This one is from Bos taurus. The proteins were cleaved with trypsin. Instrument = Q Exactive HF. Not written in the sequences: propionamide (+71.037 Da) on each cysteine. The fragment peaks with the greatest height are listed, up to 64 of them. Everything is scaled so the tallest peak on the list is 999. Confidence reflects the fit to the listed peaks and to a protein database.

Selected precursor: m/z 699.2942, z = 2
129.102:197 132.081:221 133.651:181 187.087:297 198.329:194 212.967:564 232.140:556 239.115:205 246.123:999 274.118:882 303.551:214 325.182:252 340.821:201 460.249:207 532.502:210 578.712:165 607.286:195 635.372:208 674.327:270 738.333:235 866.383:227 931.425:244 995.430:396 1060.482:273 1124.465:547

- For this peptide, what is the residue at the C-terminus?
  Arginine, R.

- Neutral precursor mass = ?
  M = (m/z − 1.00728) × 2 = 1396.574 Da.

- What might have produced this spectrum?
    SWEEQMM[Oxidation]EVGR, strong

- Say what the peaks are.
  {"y2": 232.140, "y4": 460.249, "y5": 607.286, "y6": 738.333, "y7": 866.383, "y8": 995.430, "y9": 1124.465, "b2": 274.118, "y6-CH4SO": 674.327, "y8-CH4SO": 931.425, "a2": 246.123}

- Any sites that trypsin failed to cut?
  Zero.